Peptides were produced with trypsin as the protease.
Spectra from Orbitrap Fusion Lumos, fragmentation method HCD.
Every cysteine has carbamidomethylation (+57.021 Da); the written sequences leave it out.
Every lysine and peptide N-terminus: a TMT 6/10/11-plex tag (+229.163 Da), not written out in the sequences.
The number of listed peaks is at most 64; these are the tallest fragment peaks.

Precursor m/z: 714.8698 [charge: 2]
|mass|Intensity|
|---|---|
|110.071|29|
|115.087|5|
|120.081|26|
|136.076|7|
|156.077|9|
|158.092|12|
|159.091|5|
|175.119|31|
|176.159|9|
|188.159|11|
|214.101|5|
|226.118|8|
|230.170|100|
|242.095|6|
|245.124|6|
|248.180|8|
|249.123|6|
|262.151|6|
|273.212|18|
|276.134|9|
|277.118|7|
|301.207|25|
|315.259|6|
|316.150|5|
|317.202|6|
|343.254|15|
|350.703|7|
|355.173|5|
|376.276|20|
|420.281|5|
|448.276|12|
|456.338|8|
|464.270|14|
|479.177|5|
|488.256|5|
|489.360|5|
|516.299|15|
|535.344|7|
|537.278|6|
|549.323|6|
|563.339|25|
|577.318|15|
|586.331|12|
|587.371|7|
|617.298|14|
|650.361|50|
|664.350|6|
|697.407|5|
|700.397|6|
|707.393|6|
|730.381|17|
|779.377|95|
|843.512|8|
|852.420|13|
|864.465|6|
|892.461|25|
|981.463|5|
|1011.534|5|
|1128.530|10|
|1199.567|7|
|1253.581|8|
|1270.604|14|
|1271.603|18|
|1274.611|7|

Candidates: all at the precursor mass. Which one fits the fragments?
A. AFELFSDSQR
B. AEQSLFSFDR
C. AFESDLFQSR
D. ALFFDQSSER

C
Matches among the b and y ions: 7 for A, 3 for B, 13 for C and 3 for D.

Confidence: 99%
Peak assignments: 120.081 imm F, 158.092 y(1)-NH3, 175.119 y(1), 230.170 intact tag, 245.124 y(2)-NH3, 249.123 FE-CO internal, 262.151 y(2), 273.212 a(1), 276.134 FQ internal, 277.118 FE internal, 301.207 b(1), 316.150 SDL internal, 420.281 a(2), 448.276 b(2), 479.177 FESD internal, 537.278 y(4), 549.323 a(3), 577.318 b(3), 650.361 y(5), 664.350 b(4), 779.377 b(5), 852.420 y(7), 864.465 a(6), 892.461 b(6), 981.463 y(8), 1128.530 y(9)